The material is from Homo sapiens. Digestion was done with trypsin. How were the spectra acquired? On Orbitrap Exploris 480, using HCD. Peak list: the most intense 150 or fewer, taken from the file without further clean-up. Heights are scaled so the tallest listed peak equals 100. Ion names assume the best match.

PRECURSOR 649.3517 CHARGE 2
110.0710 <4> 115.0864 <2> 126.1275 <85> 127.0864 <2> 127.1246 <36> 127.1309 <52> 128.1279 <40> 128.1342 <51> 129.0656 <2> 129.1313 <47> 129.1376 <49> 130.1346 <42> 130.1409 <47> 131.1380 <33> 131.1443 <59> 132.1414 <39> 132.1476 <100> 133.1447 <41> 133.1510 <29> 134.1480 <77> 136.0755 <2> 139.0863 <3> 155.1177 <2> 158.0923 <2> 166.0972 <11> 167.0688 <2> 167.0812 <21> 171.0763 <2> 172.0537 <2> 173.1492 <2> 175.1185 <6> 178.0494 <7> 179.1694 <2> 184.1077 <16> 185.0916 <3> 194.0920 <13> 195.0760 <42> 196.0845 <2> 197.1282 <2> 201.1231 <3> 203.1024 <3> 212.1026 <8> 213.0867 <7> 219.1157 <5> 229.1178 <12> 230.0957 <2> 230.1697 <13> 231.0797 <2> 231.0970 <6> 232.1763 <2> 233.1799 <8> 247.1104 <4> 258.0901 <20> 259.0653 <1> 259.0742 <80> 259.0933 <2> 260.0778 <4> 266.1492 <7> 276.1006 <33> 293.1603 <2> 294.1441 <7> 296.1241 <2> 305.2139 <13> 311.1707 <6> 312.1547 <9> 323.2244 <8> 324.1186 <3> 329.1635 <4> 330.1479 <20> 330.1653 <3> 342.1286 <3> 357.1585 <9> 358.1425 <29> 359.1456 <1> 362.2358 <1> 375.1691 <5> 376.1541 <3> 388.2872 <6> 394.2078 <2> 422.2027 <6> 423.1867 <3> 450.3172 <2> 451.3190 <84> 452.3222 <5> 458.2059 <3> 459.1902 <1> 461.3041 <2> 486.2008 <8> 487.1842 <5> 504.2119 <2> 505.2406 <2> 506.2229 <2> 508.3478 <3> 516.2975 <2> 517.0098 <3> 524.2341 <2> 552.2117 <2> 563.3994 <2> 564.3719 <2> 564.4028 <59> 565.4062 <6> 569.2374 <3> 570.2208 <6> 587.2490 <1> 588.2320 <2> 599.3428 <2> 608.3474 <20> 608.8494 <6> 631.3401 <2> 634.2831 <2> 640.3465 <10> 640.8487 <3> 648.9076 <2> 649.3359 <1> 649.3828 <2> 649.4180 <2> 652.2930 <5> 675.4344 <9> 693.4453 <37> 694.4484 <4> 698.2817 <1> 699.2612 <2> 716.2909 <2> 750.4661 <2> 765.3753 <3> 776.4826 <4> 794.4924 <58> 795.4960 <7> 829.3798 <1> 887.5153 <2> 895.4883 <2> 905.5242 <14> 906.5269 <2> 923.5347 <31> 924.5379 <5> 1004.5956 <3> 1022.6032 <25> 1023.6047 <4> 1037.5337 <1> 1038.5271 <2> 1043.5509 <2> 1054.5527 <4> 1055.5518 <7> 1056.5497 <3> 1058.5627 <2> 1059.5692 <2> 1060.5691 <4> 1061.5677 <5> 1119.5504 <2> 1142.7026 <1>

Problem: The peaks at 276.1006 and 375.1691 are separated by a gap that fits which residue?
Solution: The interval measures 99.0685 and matches valine (V), residue mass 99.0684.

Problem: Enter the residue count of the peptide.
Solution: Length: 8 residues.

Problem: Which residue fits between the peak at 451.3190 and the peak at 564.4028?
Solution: That is a gap of 113.0838, so it matches leucine or isoleucine (L/I) (residue mass 113.0841).

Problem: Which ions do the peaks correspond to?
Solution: tag reporter = 126.13 | tag reporter = 127.12 | tag reporter = 127.13 | tag reporter = 128.13 | tag reporter = 128.13 | tag reporter = 129.13 | tag reporter = 129.14 | tag reporter = 130.13 | tag reporter = 130.14 | tag reporter = 131.14 | tag reporter = 131.14 | tag reporter = 132.14 | tag reporter = 132.15 | tag reporter = 133.14 | tag reporter = 133.15 | tag reporter = 134.15 | int(VE-CO) = 201.12 | int(ET-CO) = 203.10 | b2-CH4SO = 212.10 | int(ET-H2O) = 213.09 | int(M[Oxidation]V-CO) = 219.12 | int(VE) = 229.12 | int(ET) = 231.10 | int(M[Oxidation]V) = 247.11 | b2-H2O = 258.09 | b2-NH3 = 259.07 | b2-H2O isotope = 259.09 | b2-NH3 isotope = 260.08 | b2 = 276.10 | tag ion = 305.21 | b3-CH4SO = 311.17 | int(VET-H2O) = 312.15 | int(VET) = 330.17 | b3-H2O = 357.16 | b3-NH3 = 358.14 | b3-NH3 isotope = 359.15 | b3 = 375.17 | int(M[Oxidation]VE) = 376.15 | y1 = 451.32 | y1 isotope = 452.32 | b4-H2O = 486.20 | b4-NH3 = 487.18 | b4 = 504.21 | y2 = 564.40 | y2 isotope = 565.41 | b5-H2O = 587.25 | b5-NH3 = 588.23 | precursor-H2O++ = 640.35 | precursor-H2O++ isotope = 640.85 | y3-H2O = 675.43 | y3 = 693.45 | y3 isotope = 694.45 | b6-H2O = 716.29 | y4-H2O = 776.48 | y4 = 794.49 | y4 isotope = 795.50 | b7-H2O = 829.38 | y5-H2O = 905.52 | y5-H2O isotope = 906.53 | y5 = 923.53 | y5 isotope = 924.54 | y6-H2O = 1004.60 | y6 = 1022.60 | y6 isotope = 1023.60

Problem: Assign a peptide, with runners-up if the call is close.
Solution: QM[Oxidation]VETELK[TMTpro] (99%)

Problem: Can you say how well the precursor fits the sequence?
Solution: Expected m/z 649.3533; deviation -2.4 ppm.

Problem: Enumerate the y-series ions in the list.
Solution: y1, y2, y3, y4, y5 and y6.

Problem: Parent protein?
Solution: 14-3-3 protein epsilon (YWHAE, P62258), residues 87 to 94.